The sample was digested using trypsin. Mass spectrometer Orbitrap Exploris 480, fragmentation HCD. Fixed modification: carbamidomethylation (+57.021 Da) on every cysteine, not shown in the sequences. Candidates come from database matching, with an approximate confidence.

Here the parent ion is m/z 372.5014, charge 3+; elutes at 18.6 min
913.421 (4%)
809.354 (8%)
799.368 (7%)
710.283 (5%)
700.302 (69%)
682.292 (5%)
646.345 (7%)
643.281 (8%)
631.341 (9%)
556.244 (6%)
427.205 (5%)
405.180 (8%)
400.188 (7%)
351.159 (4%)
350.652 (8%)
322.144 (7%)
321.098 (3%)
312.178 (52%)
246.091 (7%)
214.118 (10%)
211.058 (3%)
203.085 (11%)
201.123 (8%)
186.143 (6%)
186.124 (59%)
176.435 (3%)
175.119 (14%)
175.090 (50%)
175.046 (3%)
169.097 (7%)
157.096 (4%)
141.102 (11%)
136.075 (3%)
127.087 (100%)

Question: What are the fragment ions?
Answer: internal VG (157.096), a2 (175.090), y1 (175.119), internal NV-CO (186.124), b2 (203.085), internal NV (214.118), internal MN (246.091), y2 (312.178), y5^2 (322.144), y6^2 (350.652), y7^2 (400.188), y3 (427.205), y4 (556.244), y5 (643.281), y6-H2O (682.292), y6 (700.302), y7 (799.368), y8 (913.421)

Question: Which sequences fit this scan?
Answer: AMNVGSEDHR
Confidence: high